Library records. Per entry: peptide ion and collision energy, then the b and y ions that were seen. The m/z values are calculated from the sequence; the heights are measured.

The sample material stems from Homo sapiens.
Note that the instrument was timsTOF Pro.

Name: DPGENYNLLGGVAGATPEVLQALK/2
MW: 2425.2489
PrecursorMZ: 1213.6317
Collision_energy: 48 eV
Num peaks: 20
331.2340 90 y3
399.1510 69 b4
459.2926 69 y4
572.3766 86 y5
676.2573 14 b6
790.3002 100 b7
897.5404 56 y8
903.3843 36 b8
998.5881 40 y9
1016.4683 70 b9
1069.6252 47 y10
1073.4899 13 b10
1126.6466 29 y11
1197.6837 13 y12
1229.5797 30 b12
1300.6168 52 b13
1353.7737 69 y14
1410.7952 25 y15
1428.6754 70 b15
1523.8792 16 y16

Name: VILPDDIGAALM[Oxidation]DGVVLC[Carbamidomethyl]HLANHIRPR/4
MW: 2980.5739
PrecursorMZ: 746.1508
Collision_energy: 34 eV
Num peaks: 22
213.1598 67 b2
272.1717 48 y2
326.2438 40 b3
423.2966 26 b4
557.3231 44 y9++
637.3384 73 y10++
653.3505 26 b6
693.8804 52 y11++
743.4146 85 y12++
792.4587 18 y6
792.9488 20 y13++
821.4595 100 y14++
878.9730 40 y15++
894.4931 7 b9
952.4907 33 y16++
965.5302 36 b10
976.5799 19 y8
1009.0328 42 y17++
1044.5513 41 y18++
1080.0698 47 y19++
1108.5806 35 y20++
1280.1495 30 y23++

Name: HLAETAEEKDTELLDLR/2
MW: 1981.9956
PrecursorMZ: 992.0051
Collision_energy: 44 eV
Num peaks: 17
251.1503 82 b2
288.2030 71 y2
403.2299 100 y3
451.2299 84 b4
516.3140 68 y4
552.2776 50 b5
623.3148 75 b6
629.3981 47 y5
752.3574 13 b7
859.4883 57 y7
881.4000 61 b8
974.5153 30 y8
1102.6102 72 y9
1231.6528 93 y10
1360.6954 49 y11
1431.7325 13 y12
1695.8071 78 b15